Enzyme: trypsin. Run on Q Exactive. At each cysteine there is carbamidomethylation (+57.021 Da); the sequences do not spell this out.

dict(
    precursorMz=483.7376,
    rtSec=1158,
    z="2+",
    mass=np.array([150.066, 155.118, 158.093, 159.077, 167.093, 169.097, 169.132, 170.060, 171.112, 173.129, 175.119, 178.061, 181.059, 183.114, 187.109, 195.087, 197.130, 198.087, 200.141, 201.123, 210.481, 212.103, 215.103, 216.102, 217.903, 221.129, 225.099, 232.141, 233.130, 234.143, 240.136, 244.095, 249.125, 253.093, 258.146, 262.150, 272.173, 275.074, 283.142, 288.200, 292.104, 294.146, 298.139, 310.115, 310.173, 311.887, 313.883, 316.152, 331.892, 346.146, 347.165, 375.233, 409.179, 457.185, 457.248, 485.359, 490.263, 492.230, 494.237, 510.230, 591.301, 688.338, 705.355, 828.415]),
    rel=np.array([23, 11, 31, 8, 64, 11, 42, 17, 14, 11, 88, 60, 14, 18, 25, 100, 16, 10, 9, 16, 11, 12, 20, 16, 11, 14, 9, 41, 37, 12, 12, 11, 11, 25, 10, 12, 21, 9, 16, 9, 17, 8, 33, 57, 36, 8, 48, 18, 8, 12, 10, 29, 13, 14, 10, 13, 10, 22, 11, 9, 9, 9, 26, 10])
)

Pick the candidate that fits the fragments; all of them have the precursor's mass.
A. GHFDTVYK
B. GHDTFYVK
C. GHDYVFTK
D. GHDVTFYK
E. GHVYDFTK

Option D. b and y ions matched: 3 for A, 2 for B, 2 for C, 6 for D and 1 for E.

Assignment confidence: highly likely, 95%
Annotation:
167.093 → a2
195.087 → b2
292.104 → b3-H2O
298.139 → int. DVT-H2O
310.115 → b3
310.173 → y2
316.152 → int. DVT
409.179 → b4
457.248 → y3
492.230 → b5-H2O
510.230 → b5